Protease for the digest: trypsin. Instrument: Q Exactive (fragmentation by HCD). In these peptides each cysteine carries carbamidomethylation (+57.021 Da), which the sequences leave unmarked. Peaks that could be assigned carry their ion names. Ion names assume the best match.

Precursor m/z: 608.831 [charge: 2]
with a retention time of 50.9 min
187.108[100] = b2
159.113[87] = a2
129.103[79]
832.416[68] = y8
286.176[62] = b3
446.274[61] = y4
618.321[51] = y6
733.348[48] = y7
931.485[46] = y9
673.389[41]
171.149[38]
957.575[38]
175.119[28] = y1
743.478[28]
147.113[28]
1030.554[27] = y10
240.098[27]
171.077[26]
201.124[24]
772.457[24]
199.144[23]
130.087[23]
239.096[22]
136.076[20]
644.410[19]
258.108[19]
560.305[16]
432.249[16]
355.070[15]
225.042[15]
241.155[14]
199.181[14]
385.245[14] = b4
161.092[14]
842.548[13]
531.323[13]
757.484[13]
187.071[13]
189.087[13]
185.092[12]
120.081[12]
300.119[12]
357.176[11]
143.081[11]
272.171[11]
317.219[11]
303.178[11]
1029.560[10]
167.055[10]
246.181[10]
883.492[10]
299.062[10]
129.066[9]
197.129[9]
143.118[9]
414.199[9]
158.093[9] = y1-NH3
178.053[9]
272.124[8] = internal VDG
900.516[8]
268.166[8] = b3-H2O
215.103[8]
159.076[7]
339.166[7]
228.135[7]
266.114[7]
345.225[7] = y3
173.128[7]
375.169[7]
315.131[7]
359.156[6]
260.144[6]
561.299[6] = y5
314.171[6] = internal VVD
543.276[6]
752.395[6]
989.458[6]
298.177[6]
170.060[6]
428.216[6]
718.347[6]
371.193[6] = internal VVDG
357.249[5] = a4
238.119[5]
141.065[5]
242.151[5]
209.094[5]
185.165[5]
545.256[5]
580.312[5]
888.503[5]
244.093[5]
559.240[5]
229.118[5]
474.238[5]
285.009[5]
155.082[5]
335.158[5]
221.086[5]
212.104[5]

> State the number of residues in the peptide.
12 residues in total.

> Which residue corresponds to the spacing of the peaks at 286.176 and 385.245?
The observed gap, 99.069, agrees with the residue mass of valine (V), 99.068.

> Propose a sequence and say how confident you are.
1. SVVVVDGDTGLR (confidence 99%)

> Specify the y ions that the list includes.
y1, y3, y4, y5, y6, y7, y8, y9 and y10.

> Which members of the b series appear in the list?
b2, b3 and b4.

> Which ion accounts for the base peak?
m/z 187.108 is assigned as b2, that is, the first 2 residues (SV), charge 1+.

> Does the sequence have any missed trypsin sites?
No missed sites.